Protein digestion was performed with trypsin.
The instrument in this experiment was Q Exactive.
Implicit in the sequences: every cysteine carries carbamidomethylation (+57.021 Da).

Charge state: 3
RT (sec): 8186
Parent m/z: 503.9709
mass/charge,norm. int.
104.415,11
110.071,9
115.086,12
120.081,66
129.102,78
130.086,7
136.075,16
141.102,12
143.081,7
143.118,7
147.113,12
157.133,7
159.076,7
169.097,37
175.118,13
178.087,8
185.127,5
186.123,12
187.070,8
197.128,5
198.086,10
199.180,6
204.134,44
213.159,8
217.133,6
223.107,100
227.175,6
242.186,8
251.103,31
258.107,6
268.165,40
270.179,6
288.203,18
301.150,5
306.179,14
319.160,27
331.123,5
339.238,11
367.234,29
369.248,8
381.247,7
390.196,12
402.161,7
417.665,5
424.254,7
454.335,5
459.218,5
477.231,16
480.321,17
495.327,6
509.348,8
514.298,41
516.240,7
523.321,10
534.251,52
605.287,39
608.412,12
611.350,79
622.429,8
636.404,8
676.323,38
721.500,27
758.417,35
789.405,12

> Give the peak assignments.
147.113 -> y(1) +K | 204.134 -> y(2) +G | 319.160 -> y(3) +D | 390.196 -> y(4) +A | 477.231 -> y(5) +S | 534.251 -> y(6) +G | 605.287 -> y(7) +A | 676.323 -> y(8) +A | 789.405 -> y(9) +L | 242.186 -> b(2) +LK | 339.238 -> b(3) +P | 509.348 -> b(5) +AV | 608.412 -> b(6) +V | 721.500 -> b(7) +L | 129.102 -> y(1)-H2O | 130.086 -> y(1)-NH3 | 186.123 -> y(2)-H2O | 301.150 -> y(3)-H2O | 459.218 -> y(5)-H2O | 516.240 -> y(6)-H2O | 197.128 -> b(4)-NH3(2+) | 480.321 -> b(10)-NH3(2+) | 268.165 -> int(PAV) | 270.179 -> int(AVV) | 331.123 -> int(GSAD) | 367.234 -> int(PAVV) | 369.248 -> int(LLAA)

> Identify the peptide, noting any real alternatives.
1. LKPAVVLLAAGSADGK - 0.99

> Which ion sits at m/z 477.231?
m/z 477.231 represents y(5), namely the last 5 residues (SADGK), charge 1+.